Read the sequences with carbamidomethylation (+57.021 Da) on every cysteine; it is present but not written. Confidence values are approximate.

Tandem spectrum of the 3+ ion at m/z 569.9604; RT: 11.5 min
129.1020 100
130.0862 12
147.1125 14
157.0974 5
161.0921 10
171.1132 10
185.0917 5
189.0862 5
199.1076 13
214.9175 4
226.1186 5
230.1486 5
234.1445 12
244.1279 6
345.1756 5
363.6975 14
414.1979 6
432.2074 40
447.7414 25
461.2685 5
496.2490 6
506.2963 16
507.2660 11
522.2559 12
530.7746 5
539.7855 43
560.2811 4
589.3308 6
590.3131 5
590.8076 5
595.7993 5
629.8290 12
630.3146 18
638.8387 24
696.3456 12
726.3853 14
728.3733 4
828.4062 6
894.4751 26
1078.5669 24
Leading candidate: STKDPTPSPAHQVQSK
Probability: 99%
Runners-up: none close
Modified residues: none | Matched intensity: 88% | Bond coverage: 11 of 15 | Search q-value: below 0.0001 | Observed mass: 1706.859 Da
Matched peaks: 147.1125 (y1), 234.1445 (y2), 461.2685 (y4), 589.3308 (y5), 726.3853 (y6), 363.6975 (y6^2), 894.4751 (y8), 447.7414 (y8^2), 1078.5669 (y10), 539.7855 (y10^2), 590.3131 (y11^2), 638.8387 (y12^2), 696.3456 (y13^2), 507.2660 (y14^3), 189.0862 (b2), 432.2074 (b4), 630.3146 (b6), 560.2811 (b11^2), 129.1020 (y1-H2O), 130.0862 (y1-NH3), 345.1756 (y3-NH3), 530.7746 (y10-H2O^2), 629.8290 (y12-H2O^2), 414.1979 (b4-H2O), 161.0921 (a2), 157.0974 (internal PS-CO), 171.1132 (internal PT-CO), 185.0917 (internal PS), 199.1076 (internal PT), 230.1486 (internal TK), 244.1279 (internal KD)

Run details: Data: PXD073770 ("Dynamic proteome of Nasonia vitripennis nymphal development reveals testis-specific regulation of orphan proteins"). The sample under study is from Nasonia vitripennis. The peptides come from proteins digested with trypsin. Measurements were performed with Q Exactive HF as the instrument.